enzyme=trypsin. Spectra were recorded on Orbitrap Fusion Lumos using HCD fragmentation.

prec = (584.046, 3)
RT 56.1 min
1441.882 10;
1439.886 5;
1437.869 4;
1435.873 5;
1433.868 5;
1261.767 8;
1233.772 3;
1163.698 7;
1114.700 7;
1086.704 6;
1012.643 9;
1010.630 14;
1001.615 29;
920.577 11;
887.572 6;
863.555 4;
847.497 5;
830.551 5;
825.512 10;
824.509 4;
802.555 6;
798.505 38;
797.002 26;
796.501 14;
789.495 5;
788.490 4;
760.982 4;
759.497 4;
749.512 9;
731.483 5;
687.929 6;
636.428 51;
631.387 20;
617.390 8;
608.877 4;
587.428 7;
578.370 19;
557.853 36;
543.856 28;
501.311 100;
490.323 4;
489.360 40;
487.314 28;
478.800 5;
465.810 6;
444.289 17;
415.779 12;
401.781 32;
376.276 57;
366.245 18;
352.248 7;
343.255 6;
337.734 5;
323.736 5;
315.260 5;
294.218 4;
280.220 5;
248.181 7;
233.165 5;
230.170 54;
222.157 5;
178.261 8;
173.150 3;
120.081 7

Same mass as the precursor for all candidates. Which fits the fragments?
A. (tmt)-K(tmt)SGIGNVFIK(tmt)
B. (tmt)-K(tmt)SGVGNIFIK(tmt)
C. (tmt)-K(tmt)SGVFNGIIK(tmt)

(tmt)-K(tmt)SGVGNIFIK(tmt), listed as B.

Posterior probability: 99%
Peak labels:
F immonium 120.081
whole tag 230.170
b1++ 294.218
b2++ 337.734
b3++ 366.245
y1 376.276
b4++ 415.779
b5++ 444.289
y2 489.360
b6++ 501.311
b7++ 557.853
parent-NH3+++ 578.370
b1 587.428
b8++ 631.387
y3 636.428
b9++ 687.929
b3 731.483
y4 749.512
a4 802.555
b4 830.551
y5 863.555
b5 887.572
y6 920.577
b6 1001.615
a7 1086.704
b7 1114.700
y9 1163.698
a8 1233.772
b8 1261.767